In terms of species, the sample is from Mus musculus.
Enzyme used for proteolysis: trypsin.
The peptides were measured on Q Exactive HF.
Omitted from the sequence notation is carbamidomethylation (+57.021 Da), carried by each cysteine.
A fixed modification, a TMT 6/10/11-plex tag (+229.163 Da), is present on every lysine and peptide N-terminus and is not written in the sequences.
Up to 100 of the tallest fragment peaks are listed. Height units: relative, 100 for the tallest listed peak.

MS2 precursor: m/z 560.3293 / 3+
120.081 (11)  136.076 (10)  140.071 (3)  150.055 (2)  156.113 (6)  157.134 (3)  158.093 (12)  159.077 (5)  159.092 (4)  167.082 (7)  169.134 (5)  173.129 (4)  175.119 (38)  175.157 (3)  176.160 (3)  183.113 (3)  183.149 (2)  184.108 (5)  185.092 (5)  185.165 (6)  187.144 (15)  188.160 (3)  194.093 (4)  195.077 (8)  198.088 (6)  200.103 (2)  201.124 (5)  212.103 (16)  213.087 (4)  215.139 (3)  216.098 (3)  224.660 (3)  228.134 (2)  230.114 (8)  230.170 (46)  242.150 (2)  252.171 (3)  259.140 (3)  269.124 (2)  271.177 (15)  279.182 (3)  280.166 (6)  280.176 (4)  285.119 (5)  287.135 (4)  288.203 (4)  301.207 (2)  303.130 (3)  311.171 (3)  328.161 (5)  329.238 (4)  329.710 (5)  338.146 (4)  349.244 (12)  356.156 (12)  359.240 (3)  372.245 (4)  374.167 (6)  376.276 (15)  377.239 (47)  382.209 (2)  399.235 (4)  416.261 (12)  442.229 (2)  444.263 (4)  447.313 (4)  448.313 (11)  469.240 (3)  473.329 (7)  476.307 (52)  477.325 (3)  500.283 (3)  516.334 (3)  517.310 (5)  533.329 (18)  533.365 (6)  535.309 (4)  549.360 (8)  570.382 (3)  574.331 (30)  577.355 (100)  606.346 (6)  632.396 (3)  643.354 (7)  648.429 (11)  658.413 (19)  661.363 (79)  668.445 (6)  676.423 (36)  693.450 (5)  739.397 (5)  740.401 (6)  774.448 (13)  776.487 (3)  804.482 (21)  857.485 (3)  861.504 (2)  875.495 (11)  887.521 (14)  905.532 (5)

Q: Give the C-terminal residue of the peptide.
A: The residue is arginine (R).

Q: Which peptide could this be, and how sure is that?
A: FVTVQTISGTGALR
How sure: confident

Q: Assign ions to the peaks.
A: b3+ at 577.355, y7+ at 661.363, b2+ at 476.307, b1+ at 377.239, intact tag at 230.170, y1+ at 175.119, b4+ at 676.423, y6+ at 574.331, b5+ at 804.482, b4-H2O+ at 658.413, int. QT-H2O at 212.103, y2-NH3+ at 271.177, int. TI-CO at 187.144, b6-H2O+ at 887.521, y8+ at 774.448, a1+ at 349.244, y4+ at 416.261, y1-NH3+ at 158.093, a2+ at 448.313, a4+ at 648.429, y9+ at 875.495, immonium F at 120.081, int. QT at 230.114, a3+ at 549.360, y7-H2O+ at 643.354, int. GTG-H2O at 198.088, int. VT at 201.124, y5+ at 517.310, b6+ at 905.532, int. GT at 159.077, int. VT-CO at 173.129, y4-NH3+ at 399.235, y2+ at 288.203, int. GTGA at 287.135, y3+ at 359.240, y9-H2O+ at 857.485, int. GTG at 216.098, int. TI at 215.139, y5-NH3+ at 500.283, int. VT-H2O at 183.113, int. SGTG at 303.130, a5+ at 776.487, int. GAL at 242.150, int. VQ at 228.134

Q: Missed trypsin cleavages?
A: None.

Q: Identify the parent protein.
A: Aspartate aminotransferase, mitochondrial (Got2, P05202), residues 126 to 139.

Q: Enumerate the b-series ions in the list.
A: b1, b2, b3, b4, b5 and b6.

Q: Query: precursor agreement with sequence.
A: Error in ppm: +2.6 (calculated m/z 560.3278).